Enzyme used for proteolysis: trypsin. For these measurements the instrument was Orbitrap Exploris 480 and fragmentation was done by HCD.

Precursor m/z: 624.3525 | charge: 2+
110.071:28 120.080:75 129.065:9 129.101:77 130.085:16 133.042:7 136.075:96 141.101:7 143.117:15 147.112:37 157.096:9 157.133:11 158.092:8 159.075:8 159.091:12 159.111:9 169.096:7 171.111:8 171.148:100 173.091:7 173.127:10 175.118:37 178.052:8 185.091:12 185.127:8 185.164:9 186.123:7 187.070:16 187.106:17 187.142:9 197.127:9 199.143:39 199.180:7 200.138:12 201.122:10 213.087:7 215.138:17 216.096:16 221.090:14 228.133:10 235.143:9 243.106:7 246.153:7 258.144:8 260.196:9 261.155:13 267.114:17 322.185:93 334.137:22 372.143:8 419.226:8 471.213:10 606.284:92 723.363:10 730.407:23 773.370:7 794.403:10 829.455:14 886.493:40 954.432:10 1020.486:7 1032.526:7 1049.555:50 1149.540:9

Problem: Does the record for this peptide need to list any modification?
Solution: Modifications to report: none.

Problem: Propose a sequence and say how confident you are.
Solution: VVYGVNQEVLK - confident, 99%

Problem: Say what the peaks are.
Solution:
m/z 171.148: a2
m/z 136.075: immonium Y
m/z 129.101: y1-H2O
m/z 1049.555: y9
m/z 886.493: y8
m/z 199.143: b2
m/z 147.112: y1
m/z 730.407: y6
m/z 130.085: y1-NH3
m/z 471.213: internal VNQE
m/z 260.196: y2
m/z 419.226: b4
m/z 1032.526: y9-NH3

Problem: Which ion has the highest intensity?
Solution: m/z 171.148 is assigned as a2, that is, the first 2 residues (VV), charge 1+, minus CO.

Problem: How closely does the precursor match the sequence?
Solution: The m/z should be 624.3533 in theory, so the error is -1.4 ppm.

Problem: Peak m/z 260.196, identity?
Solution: m/z 260.196 is labelled y2, which refers to the last 2 residues (LK), charge 1+.